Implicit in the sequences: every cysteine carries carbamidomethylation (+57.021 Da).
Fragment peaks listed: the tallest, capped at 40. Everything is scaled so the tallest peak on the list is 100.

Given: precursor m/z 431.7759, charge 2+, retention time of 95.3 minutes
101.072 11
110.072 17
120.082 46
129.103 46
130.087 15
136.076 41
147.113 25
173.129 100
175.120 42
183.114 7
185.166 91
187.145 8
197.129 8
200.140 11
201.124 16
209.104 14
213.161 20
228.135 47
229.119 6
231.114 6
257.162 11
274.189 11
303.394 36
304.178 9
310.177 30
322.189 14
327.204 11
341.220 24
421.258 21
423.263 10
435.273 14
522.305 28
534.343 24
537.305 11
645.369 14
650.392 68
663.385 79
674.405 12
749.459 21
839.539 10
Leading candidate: LVLNIYK - 99%
Modifications: none
Molecular formula: C42H71N9O10
Cleavages seen: 6 of 6
Precursor neutral mass: 861.537 Da
Peaks accounted for: y1 at 147.11; y2 at 310.18; y3 at 423.26; y4 at 537.31; y5 at 650.39; y6 at 749.46; b2 at 213.16; y1-18 at 129.10; y1-17 at 130.09; a2 at 185.17; VLN internal at 327.20; LNI internal at 341.22; Imm-Y at 136.08

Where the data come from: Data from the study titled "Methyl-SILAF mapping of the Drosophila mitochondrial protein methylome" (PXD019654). Organism of origin: Drosophila melanogaster. Cleaved with trypsin. Fragmentation mode: HCD.